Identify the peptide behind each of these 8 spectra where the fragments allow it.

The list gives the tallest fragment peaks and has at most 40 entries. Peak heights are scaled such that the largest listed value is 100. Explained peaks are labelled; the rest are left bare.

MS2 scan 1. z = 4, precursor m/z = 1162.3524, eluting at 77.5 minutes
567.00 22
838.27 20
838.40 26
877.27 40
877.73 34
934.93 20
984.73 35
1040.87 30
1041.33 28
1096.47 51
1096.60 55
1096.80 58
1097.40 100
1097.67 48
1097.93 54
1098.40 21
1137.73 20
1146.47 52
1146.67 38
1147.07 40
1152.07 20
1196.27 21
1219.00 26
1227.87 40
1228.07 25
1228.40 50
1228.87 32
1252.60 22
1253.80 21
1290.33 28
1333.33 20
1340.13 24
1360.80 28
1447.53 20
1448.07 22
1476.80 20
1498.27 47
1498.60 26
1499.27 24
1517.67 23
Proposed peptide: unknown

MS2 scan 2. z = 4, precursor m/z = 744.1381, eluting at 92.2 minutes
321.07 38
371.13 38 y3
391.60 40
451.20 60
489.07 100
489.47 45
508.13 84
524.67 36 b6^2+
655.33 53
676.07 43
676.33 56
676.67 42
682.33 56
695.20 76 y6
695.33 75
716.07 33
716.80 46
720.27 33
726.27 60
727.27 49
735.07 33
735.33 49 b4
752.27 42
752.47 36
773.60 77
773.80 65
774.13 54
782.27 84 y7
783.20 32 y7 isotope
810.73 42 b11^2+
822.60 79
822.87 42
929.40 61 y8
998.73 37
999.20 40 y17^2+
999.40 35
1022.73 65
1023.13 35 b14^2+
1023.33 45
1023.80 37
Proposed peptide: [TMTpro]-GLPYK[Glutaryl]ATENDIYNFFSPLNPVR
ID confidence: 35%
Competing matches: none in contention

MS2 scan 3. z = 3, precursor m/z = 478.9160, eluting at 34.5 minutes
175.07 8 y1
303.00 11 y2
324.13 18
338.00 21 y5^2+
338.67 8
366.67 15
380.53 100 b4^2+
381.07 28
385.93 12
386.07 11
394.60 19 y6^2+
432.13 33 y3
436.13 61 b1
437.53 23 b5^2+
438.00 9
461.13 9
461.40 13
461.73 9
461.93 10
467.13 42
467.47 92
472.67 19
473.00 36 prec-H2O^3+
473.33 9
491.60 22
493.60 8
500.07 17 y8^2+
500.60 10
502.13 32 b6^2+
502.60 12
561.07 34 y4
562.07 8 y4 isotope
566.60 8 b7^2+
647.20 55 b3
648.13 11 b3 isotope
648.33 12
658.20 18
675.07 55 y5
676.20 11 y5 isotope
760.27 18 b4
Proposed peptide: [TMTpro]-MPNLNEEQR
ID confidence: 99%
Competing matches: none in contention
Modified residues: a TMTpro tag on the N-terminus
Theoretical neutral mass: 1433.7258 Da
Intensity explained: 59%
Taxon: Staphylococcus aureus
Termini: one end was not made by the enzyme

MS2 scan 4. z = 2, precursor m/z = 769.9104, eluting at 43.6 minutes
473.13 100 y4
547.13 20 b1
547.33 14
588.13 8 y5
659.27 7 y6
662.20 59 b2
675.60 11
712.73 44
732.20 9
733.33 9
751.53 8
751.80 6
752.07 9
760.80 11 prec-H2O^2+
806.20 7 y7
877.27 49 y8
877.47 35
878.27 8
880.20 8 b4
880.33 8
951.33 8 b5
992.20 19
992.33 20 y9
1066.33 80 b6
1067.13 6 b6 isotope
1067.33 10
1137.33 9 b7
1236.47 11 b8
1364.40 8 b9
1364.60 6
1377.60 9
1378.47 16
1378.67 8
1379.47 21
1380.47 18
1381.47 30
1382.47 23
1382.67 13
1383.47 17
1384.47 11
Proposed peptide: [TMTpro]-K[Glutaryl]DAFADAVQR
ID confidence: 90%
Competing matches: none in contention
Modified residues: a TMTpro tag on the N-terminus and glutarylation on K1
Theoretical neutral mass: 1537.8061 Da
Intensity explained: 53%
Taxon: Homo sapiens

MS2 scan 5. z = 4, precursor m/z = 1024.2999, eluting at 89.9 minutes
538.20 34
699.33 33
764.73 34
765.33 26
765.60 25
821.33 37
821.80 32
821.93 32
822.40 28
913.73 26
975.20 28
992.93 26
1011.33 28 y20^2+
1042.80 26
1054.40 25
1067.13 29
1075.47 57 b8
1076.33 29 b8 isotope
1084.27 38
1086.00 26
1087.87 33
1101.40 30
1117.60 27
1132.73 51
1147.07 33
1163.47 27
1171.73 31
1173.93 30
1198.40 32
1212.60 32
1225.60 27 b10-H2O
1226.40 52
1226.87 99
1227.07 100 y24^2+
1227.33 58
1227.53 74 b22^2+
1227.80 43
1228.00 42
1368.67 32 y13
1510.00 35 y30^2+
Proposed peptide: [TMTpro]-AMQAAGQIPATALLPTMTPDGLAVTPTPVPVVGSQMTR picked at isotope +1
ID confidence: 55%
Competing matches: none in contention

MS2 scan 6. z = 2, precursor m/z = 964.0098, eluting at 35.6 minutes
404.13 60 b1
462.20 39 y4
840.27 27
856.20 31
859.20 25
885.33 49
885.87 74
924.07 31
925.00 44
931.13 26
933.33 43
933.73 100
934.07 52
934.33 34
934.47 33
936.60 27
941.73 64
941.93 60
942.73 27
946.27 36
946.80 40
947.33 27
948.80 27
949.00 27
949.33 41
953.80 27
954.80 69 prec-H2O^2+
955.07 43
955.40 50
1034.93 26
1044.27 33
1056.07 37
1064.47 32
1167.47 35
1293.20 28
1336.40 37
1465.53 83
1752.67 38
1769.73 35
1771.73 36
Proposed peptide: [TMTpro]-VYTMGPPREELSSR picked at isotope +1
ID confidence: 75%
Competing matches: none in contention

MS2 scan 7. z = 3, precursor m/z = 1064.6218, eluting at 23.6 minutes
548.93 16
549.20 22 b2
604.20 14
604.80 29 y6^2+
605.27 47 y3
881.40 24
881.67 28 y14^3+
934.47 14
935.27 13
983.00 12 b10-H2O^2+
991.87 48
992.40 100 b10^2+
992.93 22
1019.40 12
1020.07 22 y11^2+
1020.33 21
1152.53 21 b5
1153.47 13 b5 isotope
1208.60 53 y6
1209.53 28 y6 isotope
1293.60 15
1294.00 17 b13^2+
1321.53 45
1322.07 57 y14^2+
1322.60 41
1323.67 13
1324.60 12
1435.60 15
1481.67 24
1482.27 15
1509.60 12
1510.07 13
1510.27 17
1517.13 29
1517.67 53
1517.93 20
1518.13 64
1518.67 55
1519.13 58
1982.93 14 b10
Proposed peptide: [TMTpro]-EDGNK[TMTpro]PGK[TMTpro]EDGNK[TMTpro]PGK[TMTpro] picked at isotope +1
ID confidence: 85%
Competing matches: none in contention
Modified residues: a TMTpro tag on the N-terminus, a TMTpro tag on K5, a TMTpro tag on K8, a TMTpro tag on K13 and a TMTpro tag on K16
Theoretical neutral mass: 3189.8425 Da
Intensity explained: 40%
Taxon: Staphylococcus aureus

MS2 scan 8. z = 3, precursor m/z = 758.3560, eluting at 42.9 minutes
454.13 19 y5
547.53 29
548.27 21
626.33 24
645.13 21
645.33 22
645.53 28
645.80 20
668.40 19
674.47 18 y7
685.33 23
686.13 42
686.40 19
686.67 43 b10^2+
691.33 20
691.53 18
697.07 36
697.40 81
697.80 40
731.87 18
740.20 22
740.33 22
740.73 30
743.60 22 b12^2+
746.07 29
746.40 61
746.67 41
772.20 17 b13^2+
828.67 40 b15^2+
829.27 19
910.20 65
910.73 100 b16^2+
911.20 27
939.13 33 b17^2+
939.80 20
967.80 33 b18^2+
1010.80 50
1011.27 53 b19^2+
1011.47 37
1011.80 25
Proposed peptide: [TMTpro]-SNSGPYR[Dimethyl]GGYGGGGGYGGSSF
ID confidence: 55%
Competing matches: none in contention

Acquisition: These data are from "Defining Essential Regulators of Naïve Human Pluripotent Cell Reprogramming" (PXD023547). This one is from Homo sapiens. Sample details: material: pluripotent stem cell chromatin; extract: anti-PCGF3+5 chromatin immunoprecipitation (RIME). Proteins were cut into peptides with trypsin. Data were collected with CID fragmentation on Orbitrap Fusion Lumos. MS2 resolution: low (0.5 m/z tolerance).